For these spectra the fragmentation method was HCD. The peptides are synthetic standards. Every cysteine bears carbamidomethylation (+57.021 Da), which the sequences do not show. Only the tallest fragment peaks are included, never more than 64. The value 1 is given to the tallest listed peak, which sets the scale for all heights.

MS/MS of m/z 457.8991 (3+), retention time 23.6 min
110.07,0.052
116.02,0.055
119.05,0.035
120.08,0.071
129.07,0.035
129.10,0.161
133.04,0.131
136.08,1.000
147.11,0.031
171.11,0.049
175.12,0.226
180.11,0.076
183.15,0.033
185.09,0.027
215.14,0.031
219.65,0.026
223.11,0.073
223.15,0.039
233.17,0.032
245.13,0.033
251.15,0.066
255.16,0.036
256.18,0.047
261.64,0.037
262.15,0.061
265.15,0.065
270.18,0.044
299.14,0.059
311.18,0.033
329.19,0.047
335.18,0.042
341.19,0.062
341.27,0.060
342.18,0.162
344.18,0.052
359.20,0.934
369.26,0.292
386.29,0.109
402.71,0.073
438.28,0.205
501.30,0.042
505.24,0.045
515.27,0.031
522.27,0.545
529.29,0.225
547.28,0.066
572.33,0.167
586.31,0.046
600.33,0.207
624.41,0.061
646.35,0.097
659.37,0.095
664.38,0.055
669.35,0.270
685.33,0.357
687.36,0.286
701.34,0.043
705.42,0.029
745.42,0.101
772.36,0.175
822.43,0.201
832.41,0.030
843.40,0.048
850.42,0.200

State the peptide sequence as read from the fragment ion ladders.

The precursor appears at m/z 457.8991 with charge 3+; its neutral mass is 1370.675 Da.

y series, C-terminal end first, starting from the mass of water plus a proton (19.018):
y1 175.12: +156.10 = R
y2 262.15: +87.03 = S
y3 359.20: +97.05 = P
y4 522.27: +163.07 = Y
y5 685.33: +163.06 = Y
y6 772.36: +87.03 = S
y7 843.40: +71.04 = A
From the last y ion to the whole peptide (MH+): 528.28 = a gap that this step does not resolve

Series: b; read from: N-terminus; start: a proton (1.007):
b2 256.18: +255.17 = perhaps R + V (order unknown)
b3 369.26: +113.08 = L/I
b4 529.29: +160.03 = C(+57.02)
b5 600.33: +71.04 = A
b6 687.36: +87.03 = S
b7 850.42: +163.06 = Y

That gives {255.17}LCASYYPSR; these steps do not settle the rest. I and L are not distinguished.

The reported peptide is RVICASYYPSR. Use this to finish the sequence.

The gap of 255.17 is RV, calculated 255.170.
The whole peptide comes to 1370.677 Da, against 1370.675 measured.

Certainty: almost certain, 99%
Matched peaks:
  136.08 Imm-Y
  359.20 y3+
  522.27 y4+
  685.33 y5+
  369.26 b3+
  687.36 b6+
  669.35 b6-H2O+
  175.12 y1+
  529.29 b4+
  600.33 b5+
  822.43 a7+
  850.42 b7+
  772.36 y6+
  572.33 a5+
  342.18 y3-NH3+
  133.04 Imm-C(cam)
  659.37 a6+
  180.11 y3++
  120.08 b2-NH3++
  265.15 b4++
  341.19 y3-H2O+
  262.15 y2+
  341.27 a3+
  344.18 b6++
  843.40 y7+
  256.18 b2+
  505.24 y4-NH3+
  335.18 b6-H2O++
  501.30 a4+
  261.64 y4++
  245.13 y2-NH3+
  832.41 b7-H2O+
  185.09 PS internal